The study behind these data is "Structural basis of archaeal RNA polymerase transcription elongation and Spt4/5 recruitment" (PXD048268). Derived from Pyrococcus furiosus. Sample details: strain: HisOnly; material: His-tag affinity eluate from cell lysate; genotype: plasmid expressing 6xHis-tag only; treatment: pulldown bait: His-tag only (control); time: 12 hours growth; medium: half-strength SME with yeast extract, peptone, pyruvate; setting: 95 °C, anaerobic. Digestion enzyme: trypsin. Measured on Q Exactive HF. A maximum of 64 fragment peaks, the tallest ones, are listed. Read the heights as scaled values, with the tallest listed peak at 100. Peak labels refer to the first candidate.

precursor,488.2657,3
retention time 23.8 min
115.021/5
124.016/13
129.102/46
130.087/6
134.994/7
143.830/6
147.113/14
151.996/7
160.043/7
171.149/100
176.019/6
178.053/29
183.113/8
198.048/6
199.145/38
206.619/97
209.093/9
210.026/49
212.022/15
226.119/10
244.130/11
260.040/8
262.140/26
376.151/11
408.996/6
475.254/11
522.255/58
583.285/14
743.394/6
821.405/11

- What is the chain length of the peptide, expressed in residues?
  13 amino acid residues.

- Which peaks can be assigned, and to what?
  y1 147.113, y2 262.140, y4 522.255, y7 821.405, y8++ 475.254, y10++ 583.285, b2 199.145, y1-H2O 129.102, y1-NH3 130.087, y2-H2O 244.130, a2 171.149, int PYD 376.151

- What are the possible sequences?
  VVVTDKGEIPYDK
Probability: 0.99
Alternative assignments: none in contention

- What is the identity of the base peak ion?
  m/z 171.149 corresponds to a2, i.e. the first 2 residues (VV), charge 1+, minus CO.

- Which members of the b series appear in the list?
  b2.